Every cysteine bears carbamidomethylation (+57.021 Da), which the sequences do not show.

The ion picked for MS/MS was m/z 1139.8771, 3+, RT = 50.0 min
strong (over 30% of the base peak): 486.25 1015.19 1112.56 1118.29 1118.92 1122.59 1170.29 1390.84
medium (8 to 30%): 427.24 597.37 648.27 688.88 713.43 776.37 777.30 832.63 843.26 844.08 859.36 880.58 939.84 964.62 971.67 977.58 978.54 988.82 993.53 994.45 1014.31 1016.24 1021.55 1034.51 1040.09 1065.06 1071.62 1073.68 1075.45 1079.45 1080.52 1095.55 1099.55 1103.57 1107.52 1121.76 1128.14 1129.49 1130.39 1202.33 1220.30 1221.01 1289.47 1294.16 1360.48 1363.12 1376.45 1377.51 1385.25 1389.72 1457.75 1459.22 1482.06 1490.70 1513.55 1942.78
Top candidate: VSIHSLGHM[Oxidation]TPVLSPQN[Deamidated]LLSCDTHQQQGCR (tentative, 55%); else VSIHSLGHM[Oxidation]TPVLSPQ[Deamidated]NLLSCDTHQQQGCR (speculative, 25%)
Same sequence; the site is what is uncertain.
Precursor neutral mass: 3416.609 Da
Peak identities (best match): 648.27: y5, 688.88: y11^2, 776.37: y6, 777.30: y6 13C, 859.36: y14^2, 1014.31: y8, 1015.19: y17^2, 1021.55: b19^2, 1065.06: b20^2, 1079.45: b10, 1112.56: y19-H2O^2 or y9-NH3, 1121.76: y19^2, 1129.49: y9, 1170.29: y20^2, 1221.01: y21^2, 1289.47: y10, 1294.16: y22^2, 1376.45: y11, 1377.51: y11 13C, 1390.84: y24^2, 1457.75: b14-H2O, 1513.55: b27^2, 1942.78: y16

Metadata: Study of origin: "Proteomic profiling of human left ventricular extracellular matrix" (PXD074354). Source organism: Homo sapiens. Recorded for this sample: material: decellularized left ventricular extracellular matrix (pooled). Digested with trypsin. Spectra were acquired by CID fragmentation; the instrument was LTQ Orbitrap. Fragment m/z values are accurate only to about 0.5.